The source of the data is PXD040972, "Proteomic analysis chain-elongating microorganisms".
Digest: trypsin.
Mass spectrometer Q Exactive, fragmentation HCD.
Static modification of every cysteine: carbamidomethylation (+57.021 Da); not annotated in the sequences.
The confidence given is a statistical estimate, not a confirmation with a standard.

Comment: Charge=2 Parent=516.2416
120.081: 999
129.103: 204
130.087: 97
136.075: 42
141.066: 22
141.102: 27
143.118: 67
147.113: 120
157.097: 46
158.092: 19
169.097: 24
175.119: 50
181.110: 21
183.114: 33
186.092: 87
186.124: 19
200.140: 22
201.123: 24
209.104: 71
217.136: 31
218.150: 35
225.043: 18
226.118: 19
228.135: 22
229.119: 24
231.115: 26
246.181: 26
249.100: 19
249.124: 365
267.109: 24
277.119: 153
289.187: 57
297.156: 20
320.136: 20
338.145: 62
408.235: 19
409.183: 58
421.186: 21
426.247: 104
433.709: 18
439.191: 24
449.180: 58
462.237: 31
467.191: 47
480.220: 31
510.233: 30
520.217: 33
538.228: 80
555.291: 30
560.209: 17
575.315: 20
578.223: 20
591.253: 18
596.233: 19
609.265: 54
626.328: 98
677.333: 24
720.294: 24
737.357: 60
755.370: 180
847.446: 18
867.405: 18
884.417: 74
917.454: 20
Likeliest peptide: FEEAEHAAK
P(correct): 0.99
Modifications: none
Precursor error: -3.2 ppm
Share of listed intensity explained: 72%
Backbone bonds with an ion: 8 of 8
Stretches of unproven order: none
Labelled peaks: immonium F 120.081, y1-H2O 129.103, y1-NH3 130.087, y1 147.113, internal HA-CO 181.110, y2-H2O 200.140, y2-NH3 201.123, internal HA 209.104, y2 218.150, internal EH-H2O 249.100, a2 249.124, internal EH 267.109, b2 277.119, y3 289.187, internal AEH-H2O 320.136, internal AEH 338.145, y4-H2O 408.235, internal AEHA 409.183, y4 426.247, y8-H2O++ 433.709, internal EAEH 467.191, y5 555.291, y6 626.328, y7-H2O 737.357, y7 755.370, y8 884.417